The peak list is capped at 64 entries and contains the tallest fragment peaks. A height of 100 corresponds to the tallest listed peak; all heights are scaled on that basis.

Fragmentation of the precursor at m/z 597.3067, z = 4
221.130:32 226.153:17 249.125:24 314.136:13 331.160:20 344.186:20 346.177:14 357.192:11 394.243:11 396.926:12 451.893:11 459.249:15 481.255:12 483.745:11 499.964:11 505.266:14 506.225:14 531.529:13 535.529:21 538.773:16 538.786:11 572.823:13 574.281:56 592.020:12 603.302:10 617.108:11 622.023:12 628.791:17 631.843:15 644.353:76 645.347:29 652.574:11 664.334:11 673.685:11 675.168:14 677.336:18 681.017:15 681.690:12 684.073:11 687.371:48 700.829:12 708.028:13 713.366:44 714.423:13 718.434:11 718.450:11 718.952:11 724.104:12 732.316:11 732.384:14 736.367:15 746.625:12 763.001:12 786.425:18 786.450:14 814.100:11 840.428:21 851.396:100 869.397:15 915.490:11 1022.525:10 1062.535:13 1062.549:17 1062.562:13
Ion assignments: {"331.160": "y3", "459.249": "y4", "574.281": "y5", "687.371": "y6", "344.186": "y6^2+", "786.425": "y7", "915.490": "y8", "1062.549": "y9", "644.353": "y11^2+", "681.017": "y17^3+", "713.366": "y18^3+", "249.125": "b2", "346.177": "b3", "736.367": "b12^2+", "314.136": "y3-NH3", "483.745": "b8-H2O^2+", "221.130": "a2", "506.225": "int(KFDD)", "714.423": "int(PKFEVI)"}
Top hit: TFPTFKFDDPKFEVIDKPQS
Confidence in the match: confident, 99%
Formula: C113H164N24O33 | Error: +3.5 ppm | Intensity explained: 41% | Cleavages seen: 10 of 19 | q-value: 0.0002 | Protein match: ATP synthase peripheral stalk subunit F6, mitochondrial (Atp5pf, P97450) | Protein positions: 89-108 | Taxon: Mus musculus | Precursor neutral mass: 2385.198 Da

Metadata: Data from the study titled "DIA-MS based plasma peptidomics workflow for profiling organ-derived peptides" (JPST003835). The sample derives from Mus musculus. Sample conditions: material: liver; extract: endogenous peptide extract. Undigested sample; no protease applied. Data acquired on timsTOF HT.